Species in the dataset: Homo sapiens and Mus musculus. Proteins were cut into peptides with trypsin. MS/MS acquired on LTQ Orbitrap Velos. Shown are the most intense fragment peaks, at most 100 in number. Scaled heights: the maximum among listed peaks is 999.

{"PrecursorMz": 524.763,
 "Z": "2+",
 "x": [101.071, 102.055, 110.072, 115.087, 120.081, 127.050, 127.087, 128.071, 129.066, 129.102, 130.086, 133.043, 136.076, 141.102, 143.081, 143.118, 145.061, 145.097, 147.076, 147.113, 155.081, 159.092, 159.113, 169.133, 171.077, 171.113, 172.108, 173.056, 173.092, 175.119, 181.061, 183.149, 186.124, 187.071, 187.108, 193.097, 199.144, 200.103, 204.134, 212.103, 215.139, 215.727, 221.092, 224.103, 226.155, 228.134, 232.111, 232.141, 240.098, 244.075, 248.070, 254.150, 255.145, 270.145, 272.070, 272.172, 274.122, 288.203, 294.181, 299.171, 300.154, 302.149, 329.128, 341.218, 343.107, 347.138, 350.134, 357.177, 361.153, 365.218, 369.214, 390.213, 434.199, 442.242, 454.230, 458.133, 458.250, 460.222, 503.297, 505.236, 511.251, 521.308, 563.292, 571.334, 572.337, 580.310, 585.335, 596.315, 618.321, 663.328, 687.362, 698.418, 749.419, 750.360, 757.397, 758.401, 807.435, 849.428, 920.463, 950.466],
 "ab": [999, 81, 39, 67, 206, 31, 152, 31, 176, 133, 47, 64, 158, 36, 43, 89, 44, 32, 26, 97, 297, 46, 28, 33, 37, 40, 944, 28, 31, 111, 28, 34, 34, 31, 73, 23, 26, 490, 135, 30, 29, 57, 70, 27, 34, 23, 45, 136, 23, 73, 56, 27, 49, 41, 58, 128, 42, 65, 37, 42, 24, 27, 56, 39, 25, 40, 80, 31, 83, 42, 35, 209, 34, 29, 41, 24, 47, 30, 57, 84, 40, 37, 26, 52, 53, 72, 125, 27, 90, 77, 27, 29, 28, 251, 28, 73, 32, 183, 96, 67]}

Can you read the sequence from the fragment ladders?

The precursor appears at m/z 524.763 with charge 2+; its neutral mass is 1047.511 Da.

Starting from water plus a proton (19.018), the y series reads from the C-terminus:
y1 147.113: +128.095 = K
y2 204.134: +57.021 = G
y3 390.213: +186.079 = W
y4 503.297: +113.084 = L/I
y5 663.328: +160.031 = C(+57.02)
y6 750.360: +87.032 = S
y7 849.428: +99.068 = V
y8 920.463: +71.035 = A
Difference between MH+ and the last y ion: 128.06 = A with the terminal +57.02

For the b series, read from the N-terminus and start from a proton (1.007):
b1 129.066: +128.059 = A with the terminal +57.02
b2 200.103: +71.037 = A
b3 299.171: +99.068 = V

Matched to [Carbamidomethyl]-AAVSC[Carbamidomethyl]LWGK, 1047.517 Da calc. The steps do not tell L from I, so the letters chosen there are not shown by the ladders.

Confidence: 85%
Peak assignments: 101.071 a1, 172.108 a2, 200.103 b2, 750.360 y6, 390.213 y3, 849.428 y7, 129.066 b1, 204.134 y2, 129.102 y1-H2O, 147.113 y1, 920.463 y8, 143.118 int AV-CO, 361.153 int SC[Carbamidomethyl]L, 663.328 y5, 187.108 y2-NH3, 133.043 immonium C(cam), 503.297 y4, 248.070 int SC[Carbamidomethyl], 329.128 int VSC[Carbamidomethyl]-H2O, 130.086 y1-NH3, 159.092 immonium W, 274.122 int C[Carbamidomethyl]L, 299.171 b3, 347.138 int VSC[Carbamidomethyl], 171.113 int AV, 186.124 y2-H2O, 460.222 int VSC[Carbamidomethyl]L